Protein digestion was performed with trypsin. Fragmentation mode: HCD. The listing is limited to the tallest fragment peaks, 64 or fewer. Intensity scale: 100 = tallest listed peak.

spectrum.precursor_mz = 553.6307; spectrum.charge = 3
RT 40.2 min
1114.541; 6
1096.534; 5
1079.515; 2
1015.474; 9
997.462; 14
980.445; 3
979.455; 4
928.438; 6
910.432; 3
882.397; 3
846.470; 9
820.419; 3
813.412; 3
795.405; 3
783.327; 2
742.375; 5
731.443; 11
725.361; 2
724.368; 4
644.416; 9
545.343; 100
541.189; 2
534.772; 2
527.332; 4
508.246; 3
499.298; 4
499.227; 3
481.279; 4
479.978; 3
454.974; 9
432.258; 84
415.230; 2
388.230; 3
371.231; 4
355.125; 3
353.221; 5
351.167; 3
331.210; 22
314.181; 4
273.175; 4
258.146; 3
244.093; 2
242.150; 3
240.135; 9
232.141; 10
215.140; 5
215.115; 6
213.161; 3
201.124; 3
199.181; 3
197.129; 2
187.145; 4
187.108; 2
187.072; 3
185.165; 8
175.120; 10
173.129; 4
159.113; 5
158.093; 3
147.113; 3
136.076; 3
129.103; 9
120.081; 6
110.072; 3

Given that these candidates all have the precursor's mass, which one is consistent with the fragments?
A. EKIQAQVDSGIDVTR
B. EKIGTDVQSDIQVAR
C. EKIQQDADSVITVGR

EKIQQDADSVITVGR, labeled C.

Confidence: near certain
Annotated peaks: y1-NH3 (158.093), internal-SV-CO (159.113), internal-TV-CO (173.129), y1 (175.120), internal-VI-CO (185.165), internal-DA (187.072), internal-SV (187.108), internal-IT-CO (187.145), internal-IT-H2O (197.129), internal-TV (201.124), internal-VI (213.161), y2-NH3 (215.115), internal-IT (215.140), y2 (232.141), b2-H2O (240.135), internal-IQ (242.150), internal-QD (244.093), b2 (258.146), y5++ (273.175), b5++ (314.181), y3 (331.210), b3-H2O (353.221), b3 (371.231), y4-NH3 (415.230), y4 (432.258), b4-H2O (481.279), y5-H2O (527.332), y5 (545.343), y6 (644.416), b6-H2O (724.368), y7 (731.443), b6 (742.375), b7-H2O (795.405), b7 (813.412), y8 (846.470), b8-H2O (910.432), b8 (928.438), b9-H2O (997.462), b9 (1015.474), b10-H2O (1096.534), b10 (1114.541)